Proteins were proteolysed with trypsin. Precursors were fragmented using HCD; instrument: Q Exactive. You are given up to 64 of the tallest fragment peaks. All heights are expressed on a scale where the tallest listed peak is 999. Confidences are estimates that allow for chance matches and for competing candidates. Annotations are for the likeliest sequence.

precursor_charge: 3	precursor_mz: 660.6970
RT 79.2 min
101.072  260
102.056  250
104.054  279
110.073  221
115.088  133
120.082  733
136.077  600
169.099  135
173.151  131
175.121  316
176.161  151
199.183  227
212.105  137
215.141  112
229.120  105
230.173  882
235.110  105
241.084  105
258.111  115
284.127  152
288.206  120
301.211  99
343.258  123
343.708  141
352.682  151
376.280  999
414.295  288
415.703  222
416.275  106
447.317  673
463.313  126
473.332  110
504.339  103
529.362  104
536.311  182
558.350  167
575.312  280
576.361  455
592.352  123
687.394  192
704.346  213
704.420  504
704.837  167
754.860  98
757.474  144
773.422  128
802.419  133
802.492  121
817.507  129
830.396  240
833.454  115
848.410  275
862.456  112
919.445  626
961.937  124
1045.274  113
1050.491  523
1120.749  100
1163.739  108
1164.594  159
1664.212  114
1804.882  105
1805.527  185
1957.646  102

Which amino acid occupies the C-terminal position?
Residue: lysine (K).

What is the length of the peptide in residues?
It has 14 residues.

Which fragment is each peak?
{"376.280": "y1", "447.317": "y2", "576.361": "y3", "704.420": "y4", "817.507": "y5", "575.312": "b3", "848.410": "b6", "919.445": "b7", "1050.491": "b8", "558.350": "y3-H2O", "687.394": "y4-NH3", "343.708": "y4-H2O^2", "830.396": "b6-H2O", "416.275": "a2", "101.072": "immonium Q", "102.056": "immonium E", "104.054": "immonium M", "230.173": "cleaved tag"}

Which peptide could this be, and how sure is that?
(tmt)-DVMEGSAMLIQEAK(tmt) (confidence 0.99)

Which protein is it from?
Talin-2 (Tln2, Q71LX4, Mus musculus), residues 1160 to 1173.

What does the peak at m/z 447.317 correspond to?
m/z 447.317: y2, the last 2 residues (AK), charge 1+.

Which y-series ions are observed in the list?
y1, y2, y3, y4 and y5.

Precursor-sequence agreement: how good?
With a calculated m/z of 660.6897, the error comes to +11.0 ppm.